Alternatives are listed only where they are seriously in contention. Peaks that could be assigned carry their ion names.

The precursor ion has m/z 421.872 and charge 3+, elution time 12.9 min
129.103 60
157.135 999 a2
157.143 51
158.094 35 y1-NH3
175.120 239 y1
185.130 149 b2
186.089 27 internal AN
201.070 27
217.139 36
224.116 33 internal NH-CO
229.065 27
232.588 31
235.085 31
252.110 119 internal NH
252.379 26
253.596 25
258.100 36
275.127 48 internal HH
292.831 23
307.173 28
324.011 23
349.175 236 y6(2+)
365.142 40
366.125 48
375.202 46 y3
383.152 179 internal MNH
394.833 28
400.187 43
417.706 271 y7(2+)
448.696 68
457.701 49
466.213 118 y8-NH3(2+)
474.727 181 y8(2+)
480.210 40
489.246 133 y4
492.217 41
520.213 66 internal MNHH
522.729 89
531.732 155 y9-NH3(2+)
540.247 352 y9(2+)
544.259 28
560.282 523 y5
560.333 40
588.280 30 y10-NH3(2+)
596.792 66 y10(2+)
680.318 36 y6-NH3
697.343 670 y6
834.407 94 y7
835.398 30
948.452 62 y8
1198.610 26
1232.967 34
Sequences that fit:
1) AIMNHHANAER | secure, 99%
Formula: C51H82N20O16S; Intensity explained: 83%; Backbone bonds with an ion: 9 of 10; Order not fixed by the main ion series: A9-E10

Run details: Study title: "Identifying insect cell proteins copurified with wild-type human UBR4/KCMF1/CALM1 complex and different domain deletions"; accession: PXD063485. The sample was taken from Trichoplusia ni. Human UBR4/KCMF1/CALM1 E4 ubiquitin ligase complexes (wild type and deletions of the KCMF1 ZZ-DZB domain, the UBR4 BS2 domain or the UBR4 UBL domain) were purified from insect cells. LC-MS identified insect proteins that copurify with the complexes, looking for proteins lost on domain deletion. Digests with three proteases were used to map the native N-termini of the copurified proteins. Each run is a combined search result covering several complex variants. Sample conditions: strain: High Five cells; material: purified recombinant human UBR4/KCMF1/CALM1 complex with copurified insect proteins; extract: HisTrap affinity and size-exclusion purification. Proteolysis was carried out with trypsin. The peptide ions were fragmented by HCD; the mass spectrometer was Orbitrap Exploris 480.